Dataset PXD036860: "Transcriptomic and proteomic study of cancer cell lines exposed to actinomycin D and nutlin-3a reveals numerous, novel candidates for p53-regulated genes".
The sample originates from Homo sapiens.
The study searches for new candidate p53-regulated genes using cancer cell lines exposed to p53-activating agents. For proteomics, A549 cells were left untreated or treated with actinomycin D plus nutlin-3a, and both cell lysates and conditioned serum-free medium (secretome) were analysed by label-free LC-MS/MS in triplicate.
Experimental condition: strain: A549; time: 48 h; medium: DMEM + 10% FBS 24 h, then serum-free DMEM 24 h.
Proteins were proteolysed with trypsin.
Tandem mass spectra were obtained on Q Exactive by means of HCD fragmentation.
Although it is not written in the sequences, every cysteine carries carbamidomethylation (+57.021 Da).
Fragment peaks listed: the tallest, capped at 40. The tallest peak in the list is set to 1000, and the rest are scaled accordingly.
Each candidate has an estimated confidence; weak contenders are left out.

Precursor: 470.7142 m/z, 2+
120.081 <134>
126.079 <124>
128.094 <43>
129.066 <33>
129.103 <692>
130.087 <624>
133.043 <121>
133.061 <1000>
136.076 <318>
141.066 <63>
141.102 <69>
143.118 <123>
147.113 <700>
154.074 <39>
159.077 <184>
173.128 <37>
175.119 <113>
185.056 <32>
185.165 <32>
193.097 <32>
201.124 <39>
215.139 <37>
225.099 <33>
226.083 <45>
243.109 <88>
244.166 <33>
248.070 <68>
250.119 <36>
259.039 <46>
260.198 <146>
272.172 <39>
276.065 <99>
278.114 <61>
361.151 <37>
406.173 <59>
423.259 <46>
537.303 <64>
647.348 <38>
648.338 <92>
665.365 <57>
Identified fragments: y1-H2O = 129.10; y1-NH3 = 130.09; imm. C(cam) = 133.04; imm. Y = 136.08; y1 = 147.11; a2 = 248.07; y2 = 260.20; b2 = 276.07; internal QNY = 406.17; y3 = 423.26; y4 = 537.30; y5-NH3 = 648.34; y5 = 665.37
What it could be: {"DCQNYIK": 0.99}
Modified residues: only the fixed ones; Precursor mass error: +1.9 ppm; Cleavages seen: 5 of 6; Source protein: Semaphorin-4B (SEMA4B, Q9NPR2); Protein positions: 130-136; Order not shown by the fragments: D1-C2